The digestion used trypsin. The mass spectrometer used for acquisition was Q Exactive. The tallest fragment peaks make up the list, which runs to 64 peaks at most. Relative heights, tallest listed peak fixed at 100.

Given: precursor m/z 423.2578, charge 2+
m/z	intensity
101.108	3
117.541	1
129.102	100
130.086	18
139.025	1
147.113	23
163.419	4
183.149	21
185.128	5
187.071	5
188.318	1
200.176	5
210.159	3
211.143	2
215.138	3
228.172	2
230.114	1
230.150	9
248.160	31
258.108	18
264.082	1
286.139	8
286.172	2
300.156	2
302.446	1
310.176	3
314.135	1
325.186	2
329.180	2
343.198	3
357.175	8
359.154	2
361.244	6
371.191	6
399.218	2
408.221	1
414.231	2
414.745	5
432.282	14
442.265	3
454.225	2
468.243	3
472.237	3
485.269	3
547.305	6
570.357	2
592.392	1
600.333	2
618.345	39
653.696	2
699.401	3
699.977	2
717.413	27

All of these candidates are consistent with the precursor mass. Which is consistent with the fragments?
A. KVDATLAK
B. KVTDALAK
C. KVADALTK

Answer: C
b and y ions that find a matching peak: 8 for A, 5 for B and 11 for C.

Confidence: secure
Explained peaks:
y1 147.11
y2 248.16
y3 361.24
y4 432.28
y5 547.31
y6 618.35
y7 717.41
b2 228.17
b4 414.23
b5 485.27
b7 699.40
y1-H2O 129.10
y1-NH3 130.09
y2-H2O 230.15
y6-H2O 600.33
b2-H2O 210.16
b2-NH3 211.14
b5-NH3 468.24
a1 101.11
a2 200.18
p-NH3²⁺ 414.75
internal AL 185.13
internal AD 187.07
internal LT 215.14
internal ADA 258.11
internal VAD 286.14
internal DAL 300.16
internal VADA 357.18
internal ADAL 371.19